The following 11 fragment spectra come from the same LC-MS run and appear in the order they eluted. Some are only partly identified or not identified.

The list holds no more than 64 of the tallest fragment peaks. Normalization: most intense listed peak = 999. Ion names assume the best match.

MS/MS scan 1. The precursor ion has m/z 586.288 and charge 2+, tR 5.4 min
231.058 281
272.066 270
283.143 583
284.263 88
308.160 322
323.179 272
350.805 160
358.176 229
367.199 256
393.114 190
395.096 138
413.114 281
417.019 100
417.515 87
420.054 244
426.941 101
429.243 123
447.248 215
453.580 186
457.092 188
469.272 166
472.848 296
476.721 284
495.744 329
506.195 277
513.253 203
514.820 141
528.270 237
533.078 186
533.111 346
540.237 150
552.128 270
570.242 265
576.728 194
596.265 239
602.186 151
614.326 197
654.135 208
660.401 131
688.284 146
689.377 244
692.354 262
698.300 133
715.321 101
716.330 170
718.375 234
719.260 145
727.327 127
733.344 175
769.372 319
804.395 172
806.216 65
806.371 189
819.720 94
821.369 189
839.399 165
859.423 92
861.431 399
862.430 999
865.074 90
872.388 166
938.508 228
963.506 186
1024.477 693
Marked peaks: y3 +KD(cam)K 447.248, y5 +LE 689.377, y6 +D 804.395, y7 +G 861.431, y8 +Y 1024.477, b5 596.265, y3-H2O 429.243, a2 283.143
Rank 1: FYGDLEKD(cam)K
Chance of being right: 45%
Lower-ranked matches: FYGDLEK(cam)DK (25%)
The site of the modification is ambiguous.

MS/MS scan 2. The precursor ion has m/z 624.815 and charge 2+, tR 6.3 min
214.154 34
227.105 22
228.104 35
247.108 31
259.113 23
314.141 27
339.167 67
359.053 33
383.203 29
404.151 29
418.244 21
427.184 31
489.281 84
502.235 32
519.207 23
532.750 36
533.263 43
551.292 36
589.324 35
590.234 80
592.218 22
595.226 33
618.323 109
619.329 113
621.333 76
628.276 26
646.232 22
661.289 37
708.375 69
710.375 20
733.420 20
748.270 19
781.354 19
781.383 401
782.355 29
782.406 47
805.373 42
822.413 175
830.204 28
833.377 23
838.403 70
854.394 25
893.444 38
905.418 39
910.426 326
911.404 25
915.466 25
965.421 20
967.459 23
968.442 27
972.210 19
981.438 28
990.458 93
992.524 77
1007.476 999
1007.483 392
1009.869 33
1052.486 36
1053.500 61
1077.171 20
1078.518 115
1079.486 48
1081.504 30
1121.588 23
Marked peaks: y4 418.244, y5 +A 489.281, y6 +E 618.323, y7 +Y 781.383, y8 +E 910.426, y9 +P 1007.476, y10 +A 1078.518, y9-NH3 990.458, a2 214.154, internal PE 227.105, internal PEYE 519.207
Rank 1: (cam)-LAPEYEAAATR
Chance of being right: 40%

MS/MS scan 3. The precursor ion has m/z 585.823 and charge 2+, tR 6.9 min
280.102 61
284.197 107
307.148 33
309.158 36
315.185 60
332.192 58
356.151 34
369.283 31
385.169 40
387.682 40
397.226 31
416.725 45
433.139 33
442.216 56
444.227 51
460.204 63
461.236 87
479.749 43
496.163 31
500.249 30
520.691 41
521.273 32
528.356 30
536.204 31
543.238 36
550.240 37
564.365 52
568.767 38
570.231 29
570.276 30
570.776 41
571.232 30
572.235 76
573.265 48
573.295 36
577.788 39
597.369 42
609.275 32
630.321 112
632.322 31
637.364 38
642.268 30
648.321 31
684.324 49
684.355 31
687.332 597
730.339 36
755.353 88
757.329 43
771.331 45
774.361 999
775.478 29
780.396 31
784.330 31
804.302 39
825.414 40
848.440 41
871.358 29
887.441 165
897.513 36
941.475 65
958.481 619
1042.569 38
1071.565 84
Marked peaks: y3 +E(cam)QK 461.236, y5 +PE 687.332, y6 +S 774.361, y6^2 387.682, y7 +I 887.441, y7^2 444.227, y8 +A 958.481, y8^2 479.749, y9 +L 1071.565, b3 +VLA 284.197, y6-NH3 757.329
Rank 1: VLAISPEE(cam)QK
Chance of being right: 30%
Lower-ranked matches: VLAISPEEQK(cam) (30%)
The site of the modification is ambiguous.

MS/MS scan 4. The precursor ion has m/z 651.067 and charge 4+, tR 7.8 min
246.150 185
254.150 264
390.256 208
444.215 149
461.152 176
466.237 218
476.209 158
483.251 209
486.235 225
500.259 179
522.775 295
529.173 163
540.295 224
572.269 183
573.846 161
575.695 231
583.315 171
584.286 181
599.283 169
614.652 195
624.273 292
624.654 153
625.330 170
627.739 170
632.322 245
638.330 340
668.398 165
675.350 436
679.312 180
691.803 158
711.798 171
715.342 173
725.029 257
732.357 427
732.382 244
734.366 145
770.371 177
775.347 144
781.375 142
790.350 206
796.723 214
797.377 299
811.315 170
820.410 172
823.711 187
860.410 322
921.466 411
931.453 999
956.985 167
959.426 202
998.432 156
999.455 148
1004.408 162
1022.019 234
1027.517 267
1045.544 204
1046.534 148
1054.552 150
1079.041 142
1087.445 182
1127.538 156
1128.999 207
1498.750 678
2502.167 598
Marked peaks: y5 675.350, y6 +G 732.357, y7 +Q 860.410, y8 +A 931.453, y8^2 466.237, y9^2 +L 522.775, y13 1498.750, y13^3 500.259, y16^2 +SQK 921.466, y16^3 614.652, y17^2 +A 956.985, y17^3 638.330, y22 2502.167, y6-NH3 715.342, y9-NH3 1027.517, y20-H2O^2 1127.538, internal DDTE 461.152
Rank 1: VDDTEEASQKPEDILAQGKDE(cam)AR
Chance of being right: 15%
Lower-ranked matches: VDDTEEASQKPEDILAQGKD(cam)EAR (15%); VDDTEEASQKPEDILAQGK(cam)DEAR (10%)
The site of the modification is ambiguous.

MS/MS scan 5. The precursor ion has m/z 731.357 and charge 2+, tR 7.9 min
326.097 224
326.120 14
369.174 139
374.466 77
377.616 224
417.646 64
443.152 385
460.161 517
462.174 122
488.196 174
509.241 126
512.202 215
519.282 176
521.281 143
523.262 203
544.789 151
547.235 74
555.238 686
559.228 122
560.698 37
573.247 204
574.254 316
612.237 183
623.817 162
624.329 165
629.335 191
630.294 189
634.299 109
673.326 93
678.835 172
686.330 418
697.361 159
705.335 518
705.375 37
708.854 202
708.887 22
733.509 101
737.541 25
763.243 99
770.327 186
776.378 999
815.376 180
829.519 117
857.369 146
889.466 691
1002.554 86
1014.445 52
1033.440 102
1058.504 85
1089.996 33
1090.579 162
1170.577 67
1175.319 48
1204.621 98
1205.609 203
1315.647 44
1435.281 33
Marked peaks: y5 519.282, y6 +D 634.299, y7 +A 705.335, y8 +A 776.378, y9 +L 889.466, y10 +L 1002.554, y12 +DS 1204.621, b4 460.161, b5 +L 573.247, b6 +L 686.330, y13-H2O 1315.647, b5-H2O 555.238
Rank 1: (cam)-AEDSLLAADETAAK
Chance of being right: 75%

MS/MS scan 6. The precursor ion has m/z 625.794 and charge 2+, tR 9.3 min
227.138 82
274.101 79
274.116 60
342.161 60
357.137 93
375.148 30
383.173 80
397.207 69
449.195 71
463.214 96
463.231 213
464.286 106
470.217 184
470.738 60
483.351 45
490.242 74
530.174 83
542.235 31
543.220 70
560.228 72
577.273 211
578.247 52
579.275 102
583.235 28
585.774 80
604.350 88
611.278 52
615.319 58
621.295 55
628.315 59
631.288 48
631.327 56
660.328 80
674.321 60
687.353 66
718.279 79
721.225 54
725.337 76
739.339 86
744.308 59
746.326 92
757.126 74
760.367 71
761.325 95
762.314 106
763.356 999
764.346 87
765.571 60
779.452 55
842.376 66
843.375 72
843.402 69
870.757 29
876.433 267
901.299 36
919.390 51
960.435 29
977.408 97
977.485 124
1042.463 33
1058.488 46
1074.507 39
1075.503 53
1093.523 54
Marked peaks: y3 +M(cam)QK 463.231, y4 +N 577.273, y5 +W 763.356, y6 +L 876.433, y7 +T 977.485, b3 +SAD 274.101, b4 +T 375.148, b6 +LW 674.321, y5-NH3 746.326, y8-H2O 1074.507, b4-H2O 357.137, b5-H2O 470.217
Rank 1: SADTLWNM(cam)QK
Chance of being right: 70%

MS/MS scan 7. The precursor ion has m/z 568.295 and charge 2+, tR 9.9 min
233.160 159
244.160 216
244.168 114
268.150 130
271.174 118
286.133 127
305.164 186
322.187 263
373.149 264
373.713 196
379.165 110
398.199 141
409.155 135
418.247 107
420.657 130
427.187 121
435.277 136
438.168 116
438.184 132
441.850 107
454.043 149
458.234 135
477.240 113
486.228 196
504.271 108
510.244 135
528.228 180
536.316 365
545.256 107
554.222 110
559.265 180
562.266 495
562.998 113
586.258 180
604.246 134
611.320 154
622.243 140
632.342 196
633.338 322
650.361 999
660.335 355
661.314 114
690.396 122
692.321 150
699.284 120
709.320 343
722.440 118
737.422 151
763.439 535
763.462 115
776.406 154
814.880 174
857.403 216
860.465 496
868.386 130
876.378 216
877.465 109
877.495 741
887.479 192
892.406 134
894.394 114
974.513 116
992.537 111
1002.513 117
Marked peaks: y2 +FR 322.187, y3 +L 435.277, y4 +T 536.316, y5 +N 650.361, y6 +I 763.439, y7 +N 877.495, b3 +(cam)-SNN 373.149, b4 +I 486.228, y2-NH3 305.164, y3-NH3 418.247, y5-H2O 632.342, y5-NH3 633.338, y6-NH3^2 373.713, y7-NH3 860.465, y8-NH3 974.513, a4 458.234
Rank 1: (cam)-SNNINTLFR
Chance of being right: 75%

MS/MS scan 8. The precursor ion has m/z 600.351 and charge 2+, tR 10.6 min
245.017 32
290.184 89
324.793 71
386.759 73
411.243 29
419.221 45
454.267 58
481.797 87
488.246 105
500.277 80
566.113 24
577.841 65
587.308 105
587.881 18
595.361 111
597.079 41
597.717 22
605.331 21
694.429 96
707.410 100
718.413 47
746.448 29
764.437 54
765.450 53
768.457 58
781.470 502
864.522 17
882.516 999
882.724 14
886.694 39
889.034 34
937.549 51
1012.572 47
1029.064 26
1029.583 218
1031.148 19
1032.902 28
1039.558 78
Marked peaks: y3 +VHR 411.243, y5 +IA 595.361, y6 +V 694.429, y7 +S 781.470, y8 +T 882.516, y9 +F 1029.583, b3 +(cam)-LFT 419.221, b5 +SV 605.331, b6 +I 718.413, y7-NH3 764.437, y8-H2O 864.522, y9-NH3 1012.572, b4-H2O 488.246, b5-H2O 587.308, a2 290.184
Rank 1: (cam)-LFTSVIAVHR
Chance of being right: 85%
Chemical formula: C55H90N16O14; Matched intensity: 69%; Bonds covered: 7 of 9

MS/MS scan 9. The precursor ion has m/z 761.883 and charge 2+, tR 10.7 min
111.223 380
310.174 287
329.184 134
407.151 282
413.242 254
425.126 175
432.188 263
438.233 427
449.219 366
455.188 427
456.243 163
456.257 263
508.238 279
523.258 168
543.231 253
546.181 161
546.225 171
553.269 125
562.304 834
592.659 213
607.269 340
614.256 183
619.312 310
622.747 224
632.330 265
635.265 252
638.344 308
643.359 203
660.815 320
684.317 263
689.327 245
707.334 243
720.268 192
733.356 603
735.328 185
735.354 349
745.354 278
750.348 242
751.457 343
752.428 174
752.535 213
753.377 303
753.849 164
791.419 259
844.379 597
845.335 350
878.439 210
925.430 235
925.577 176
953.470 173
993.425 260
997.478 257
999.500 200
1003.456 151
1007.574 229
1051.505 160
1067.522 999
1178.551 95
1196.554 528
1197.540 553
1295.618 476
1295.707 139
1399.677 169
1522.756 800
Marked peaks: y3 +NM(cam)K 449.219, y4 +L 562.304, y7 +YEV 953.470, y9 +GG 1067.522, y10 +E 1196.554, y11 +V 1295.618, b4 456.243, b7 +GGY 733.356, y3-NH3 432.188, y10-H2O 1178.551, y12-NH3^2 689.327, b3-NH3 310.174, b4-H2O 438.233, b6-NH3 553.269, b8-H2O 844.379, prec-NH3^2 753.377, prec 1522.756
Rank 1: QVVEGGYEVLNM(cam)K
Chance of being right: 75%

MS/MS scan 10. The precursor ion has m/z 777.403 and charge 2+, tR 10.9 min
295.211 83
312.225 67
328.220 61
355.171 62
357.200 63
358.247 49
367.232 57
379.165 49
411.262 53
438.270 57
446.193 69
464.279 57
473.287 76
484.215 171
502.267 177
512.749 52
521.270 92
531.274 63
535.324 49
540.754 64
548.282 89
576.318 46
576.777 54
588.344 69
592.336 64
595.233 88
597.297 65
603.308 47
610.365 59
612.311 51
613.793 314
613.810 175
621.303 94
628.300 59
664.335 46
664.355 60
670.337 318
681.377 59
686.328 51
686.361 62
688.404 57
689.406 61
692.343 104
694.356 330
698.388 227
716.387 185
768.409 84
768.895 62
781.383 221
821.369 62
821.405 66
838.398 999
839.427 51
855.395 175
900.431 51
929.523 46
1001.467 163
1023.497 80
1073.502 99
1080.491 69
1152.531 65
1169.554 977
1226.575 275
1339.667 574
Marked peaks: y3 +HAQ 355.171, y4 +E 484.215, y5 +I 597.297, y6 +P 694.356, y7 +S 781.383, y8 +G 838.398, y9 +Y 1001.467, y11 +PA 1169.554, y12 +G 1226.575, y12^2 613.793, y13 +L 1339.667, y13^2 670.337, b3 +TLL 328.220, b7 716.387, y8-NH3 821.369, y11-NH3 1152.531, b4-H2O 367.232, b5-H2O 464.279, b6-H2O 535.324, b7-H2O 698.388, a7 688.404, prec-NH3^2 768.895, internal PIEHA 548.282
Rank 1: TLLGPAYGSPIEHAQ
Chance of being right: 99%
Chemical formula: C70H108N18O22; Matched intensity: 65%; Bonds covered: 10 of 14; Termini: one end was not made by the enzyme

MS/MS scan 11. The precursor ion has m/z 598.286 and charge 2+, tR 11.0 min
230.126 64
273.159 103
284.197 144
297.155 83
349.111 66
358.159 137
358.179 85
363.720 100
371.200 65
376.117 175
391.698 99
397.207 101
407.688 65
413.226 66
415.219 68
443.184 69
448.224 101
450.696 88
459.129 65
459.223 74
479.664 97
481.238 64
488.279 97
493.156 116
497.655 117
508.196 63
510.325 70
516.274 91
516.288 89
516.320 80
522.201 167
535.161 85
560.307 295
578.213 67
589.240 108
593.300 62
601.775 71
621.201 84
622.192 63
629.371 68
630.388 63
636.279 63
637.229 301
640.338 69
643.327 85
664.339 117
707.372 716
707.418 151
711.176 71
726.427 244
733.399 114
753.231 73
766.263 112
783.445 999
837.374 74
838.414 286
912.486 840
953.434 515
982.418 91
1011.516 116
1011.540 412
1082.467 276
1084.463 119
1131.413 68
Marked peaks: y4 560.307, y5 +F 707.372, y6 +M 838.414, y7 +D 953.434, y8 +E 1082.467, b3 +IED 358.159, b5 +MF 636.279, internal EDM 376.117
Rank 1: IEDMFNE(cam)IK
Chance of being right: 70%

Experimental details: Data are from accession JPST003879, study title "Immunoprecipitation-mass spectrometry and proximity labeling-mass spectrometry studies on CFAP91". Taxon: Mus musculus. Sample conditions: method: nanoLC-MS/MS, timsTOF Pro. The digesting enzyme was trypsin.